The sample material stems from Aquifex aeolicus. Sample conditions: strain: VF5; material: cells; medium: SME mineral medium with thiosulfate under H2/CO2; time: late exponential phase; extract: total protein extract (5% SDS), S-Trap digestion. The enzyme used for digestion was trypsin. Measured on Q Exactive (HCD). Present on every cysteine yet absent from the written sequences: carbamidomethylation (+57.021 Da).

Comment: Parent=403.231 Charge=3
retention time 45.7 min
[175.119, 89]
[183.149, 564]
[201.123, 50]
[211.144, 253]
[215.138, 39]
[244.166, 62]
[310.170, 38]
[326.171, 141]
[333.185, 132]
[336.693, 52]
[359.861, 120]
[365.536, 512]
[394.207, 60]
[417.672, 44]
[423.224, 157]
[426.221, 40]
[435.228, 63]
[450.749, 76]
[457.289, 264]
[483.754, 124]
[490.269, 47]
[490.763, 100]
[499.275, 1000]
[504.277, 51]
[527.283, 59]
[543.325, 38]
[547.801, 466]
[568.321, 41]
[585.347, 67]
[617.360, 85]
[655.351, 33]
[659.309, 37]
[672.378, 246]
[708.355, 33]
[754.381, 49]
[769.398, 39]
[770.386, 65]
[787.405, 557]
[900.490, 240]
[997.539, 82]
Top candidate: IPPLDSQGRPK
Chance of being right: 0.99
Close rivals: n/a
Calculated monoisotopic mass: 1206.6721 Da; Intensity explained: 85%; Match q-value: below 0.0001; From protein: Hydrogenase small subunit (mbhS1, O66894); Organism: Aquifex aeolicus; Order not shown by the fragments: G8-R9, P10-K11
Peak assignments: 183.15 -> a2; 211.14 -> b2; 244.17 -> y2; 326.17 -> internal-PLD; 333.19 -> y9+++; 336.69 -> y6++; 365.54 -> y10+++; 394.21 -> y7++; 423.22 -> internal-PPLD; 450.75 -> y8++; 457.29 -> y4; 490.27 -> y9-H2O++; 490.76 -> y9-NH3++; 499.28 -> y9++; 547.80 -> y10++; 568.32 -> y5-NH3; 585.35 -> y5; 655.35 -> y6-NH3; 672.38 -> y6; 769.40 -> y7-H2O; 770.39 -> y7-NH3; 787.41 -> y7; 900.49 -> y8; 997.54 -> y9